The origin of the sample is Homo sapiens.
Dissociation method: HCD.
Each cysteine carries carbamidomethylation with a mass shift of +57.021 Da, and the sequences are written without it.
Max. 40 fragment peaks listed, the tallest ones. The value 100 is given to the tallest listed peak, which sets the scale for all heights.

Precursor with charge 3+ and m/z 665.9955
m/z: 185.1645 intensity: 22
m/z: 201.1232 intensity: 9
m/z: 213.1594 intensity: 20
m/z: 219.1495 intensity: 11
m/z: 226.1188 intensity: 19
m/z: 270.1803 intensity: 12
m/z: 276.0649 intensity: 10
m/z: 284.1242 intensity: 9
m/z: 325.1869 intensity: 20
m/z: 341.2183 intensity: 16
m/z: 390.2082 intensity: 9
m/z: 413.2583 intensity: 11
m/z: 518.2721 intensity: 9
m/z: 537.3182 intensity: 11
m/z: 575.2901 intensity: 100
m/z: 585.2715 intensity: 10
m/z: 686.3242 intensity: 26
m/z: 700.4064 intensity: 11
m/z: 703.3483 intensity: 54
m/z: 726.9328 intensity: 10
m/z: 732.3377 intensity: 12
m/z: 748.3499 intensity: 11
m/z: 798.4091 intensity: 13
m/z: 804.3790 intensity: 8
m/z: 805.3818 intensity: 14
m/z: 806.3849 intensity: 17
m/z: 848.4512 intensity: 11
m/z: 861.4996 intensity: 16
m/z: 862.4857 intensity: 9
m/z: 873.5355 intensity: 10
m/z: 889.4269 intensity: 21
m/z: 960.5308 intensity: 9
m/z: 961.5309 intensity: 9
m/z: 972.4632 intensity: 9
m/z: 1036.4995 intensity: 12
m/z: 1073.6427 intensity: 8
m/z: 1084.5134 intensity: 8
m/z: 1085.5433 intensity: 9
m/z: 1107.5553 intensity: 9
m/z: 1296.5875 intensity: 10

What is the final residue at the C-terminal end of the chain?
Arginine, R.

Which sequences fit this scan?
VLYPQVMEFWQGQTNR, 99%

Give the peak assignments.
* 185.16 = a2
* 213.16 = b2
* 226.12 = PQ internal
* 325.19 = PQV internal
* 390.21 = y3
* 518.27 = y4
* 575.29 = y5
* 585.27 = PQVME internal
* 686.32 = y6-NH3
* 700.41 = b6
* 703.35 = y6
* 732.34 = PQVMEF internal
* 889.43 = y7
* 1036.50 = y8
* 1107.56 = b9
* 1296.59 = y10